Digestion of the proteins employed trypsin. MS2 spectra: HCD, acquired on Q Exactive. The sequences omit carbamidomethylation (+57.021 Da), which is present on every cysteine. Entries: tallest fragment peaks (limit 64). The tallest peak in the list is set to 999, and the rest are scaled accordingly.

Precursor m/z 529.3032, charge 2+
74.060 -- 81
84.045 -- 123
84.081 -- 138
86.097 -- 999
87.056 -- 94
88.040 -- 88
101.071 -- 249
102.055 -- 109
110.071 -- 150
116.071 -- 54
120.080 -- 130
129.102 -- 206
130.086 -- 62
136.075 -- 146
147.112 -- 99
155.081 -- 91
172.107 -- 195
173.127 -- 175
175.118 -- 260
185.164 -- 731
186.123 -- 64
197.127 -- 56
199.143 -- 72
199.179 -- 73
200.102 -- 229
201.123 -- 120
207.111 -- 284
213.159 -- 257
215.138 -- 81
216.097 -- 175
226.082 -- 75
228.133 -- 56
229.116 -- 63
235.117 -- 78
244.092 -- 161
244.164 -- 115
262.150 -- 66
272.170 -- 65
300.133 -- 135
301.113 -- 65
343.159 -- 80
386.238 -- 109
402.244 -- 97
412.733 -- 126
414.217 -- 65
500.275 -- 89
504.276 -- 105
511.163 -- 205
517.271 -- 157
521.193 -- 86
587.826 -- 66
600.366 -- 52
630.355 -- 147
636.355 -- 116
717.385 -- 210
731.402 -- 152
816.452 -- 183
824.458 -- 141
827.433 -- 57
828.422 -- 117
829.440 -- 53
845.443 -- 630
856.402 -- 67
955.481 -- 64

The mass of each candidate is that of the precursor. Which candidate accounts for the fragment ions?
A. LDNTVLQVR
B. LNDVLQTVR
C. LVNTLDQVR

Option C. Count the b and y ions that match: 4 for A, 3 for B and 7 for C.

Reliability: very high, 99%
Peak labels: 175.118 = y1 | 402.244 = y3 | 517.271 = y4 | 630.355 = y5 | 731.402 = y6 | 845.443 = y7 | 213.159 = b2 | 827.433 = y7-H2O | 828.422 = y7-NH3 | 414.217 = y7-H2O 2+ | 185.164 = a2 | 343.159 = int(DQV) | 74.060 = Imm-T | 84.045 = Imm-Q-NH3 | 86.097 = Imm-L/I | 87.056 = Imm-N | 88.040 = Imm-D | 101.071 = Imm-Q